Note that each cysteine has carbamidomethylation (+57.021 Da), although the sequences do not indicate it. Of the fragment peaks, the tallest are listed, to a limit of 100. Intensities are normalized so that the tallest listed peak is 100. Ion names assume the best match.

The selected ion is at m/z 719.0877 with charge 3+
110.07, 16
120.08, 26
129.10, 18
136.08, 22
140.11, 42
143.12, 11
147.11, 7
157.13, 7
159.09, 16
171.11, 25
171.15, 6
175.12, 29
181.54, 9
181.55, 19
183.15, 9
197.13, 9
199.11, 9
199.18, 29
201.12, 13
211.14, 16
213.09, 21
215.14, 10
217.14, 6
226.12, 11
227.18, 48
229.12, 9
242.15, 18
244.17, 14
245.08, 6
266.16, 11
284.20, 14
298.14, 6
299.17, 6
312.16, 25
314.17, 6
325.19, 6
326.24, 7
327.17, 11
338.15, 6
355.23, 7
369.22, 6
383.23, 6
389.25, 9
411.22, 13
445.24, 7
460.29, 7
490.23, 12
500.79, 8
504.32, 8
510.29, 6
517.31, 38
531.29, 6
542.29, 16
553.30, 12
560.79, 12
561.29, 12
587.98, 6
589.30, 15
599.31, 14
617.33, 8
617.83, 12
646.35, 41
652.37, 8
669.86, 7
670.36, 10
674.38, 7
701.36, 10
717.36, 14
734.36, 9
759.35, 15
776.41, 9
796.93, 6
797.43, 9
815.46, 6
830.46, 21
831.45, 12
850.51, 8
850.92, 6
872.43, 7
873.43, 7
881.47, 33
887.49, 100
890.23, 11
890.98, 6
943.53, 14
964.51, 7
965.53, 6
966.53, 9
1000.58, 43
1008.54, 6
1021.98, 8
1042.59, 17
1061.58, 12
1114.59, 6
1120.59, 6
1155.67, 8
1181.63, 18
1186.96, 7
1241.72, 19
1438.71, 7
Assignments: 175.12 y1 | 389.25 y3 | 460.29 y4 | 517.31 y5 | 646.35 y6 | 887.49 y8 | 1000.58 y9 | 500.79 y9^2 | 1241.72 y12 | 227.18 b2 | 326.24 b3 | 815.46 b7 | 1042.59 b10 | 1155.67 b11 | 199.18 a2 | 242.15 int(GAI) | 284.20 int(IIG) | 327.17 int(PTQ) | 355.23 int(IGK[Propionyl]) | 490.23 int(PTQY) | 589.30 int(PTQYV) | 136.08 Y immonium
Matches:
* LLVPTQYVGAIIGK[Propionyl]EGATIR (90%)
Formula: C99H167N25O28
Monoisotopic mass: 2154.2412 Da
Cleavages seen: 12 of 19
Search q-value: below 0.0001
Source protein: Insulin-like growth factor 2 mRNA-binding protein 1 (IGF2BP1, Q9NZI8)
Protein positions: 200-219
Neutral mass: 2154.241 Da

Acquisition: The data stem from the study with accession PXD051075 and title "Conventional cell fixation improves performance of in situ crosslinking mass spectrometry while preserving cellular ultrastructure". The study covers Escherichia coli and Homo sapiens. Experimental condition: strain: A549; material: cells; treatment: no fixation; dose: 1 mM labeling reagent; time: 30 min labeling; medium: Ham's F-12K with 10% FBS. Protease for the digest: trypsin. Mass spectrometer Orbitrap Eclipse, fragmentation HCD.